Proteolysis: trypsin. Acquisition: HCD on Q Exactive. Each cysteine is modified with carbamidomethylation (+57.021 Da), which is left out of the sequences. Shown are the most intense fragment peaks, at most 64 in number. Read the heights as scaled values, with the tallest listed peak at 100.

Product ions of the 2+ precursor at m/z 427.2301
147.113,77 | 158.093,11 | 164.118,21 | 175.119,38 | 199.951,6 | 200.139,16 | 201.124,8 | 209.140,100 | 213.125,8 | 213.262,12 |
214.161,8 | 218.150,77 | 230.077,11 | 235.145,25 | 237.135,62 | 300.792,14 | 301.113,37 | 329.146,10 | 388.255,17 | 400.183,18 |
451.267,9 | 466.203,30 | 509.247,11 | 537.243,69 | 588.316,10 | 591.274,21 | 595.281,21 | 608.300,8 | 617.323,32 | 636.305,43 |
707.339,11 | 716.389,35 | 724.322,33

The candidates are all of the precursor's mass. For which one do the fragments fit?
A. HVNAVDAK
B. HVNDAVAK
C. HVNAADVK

Selected: B, HVNDAVAK. Matched ions (b and y): 7 for A, 10 for B and 5 for C.

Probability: 99%
Fragment assignments: 147.113 -> y1, 218.150 -> y2, 388.255 -> y4, 617.323 -> y6, 716.389 -> y7, 237.135 -> b2, 466.203 -> b4, 537.243 -> b5, 636.305 -> b6, 707.339 -> b7, 200.139 -> y2-18, 201.124 -> y2-17, 209.140 -> a2, 509.247 -> a5, 230.077 -> int(ND), 301.113 -> int(NDA), 329.146 -> int(VND), 400.183 -> int(VNDA)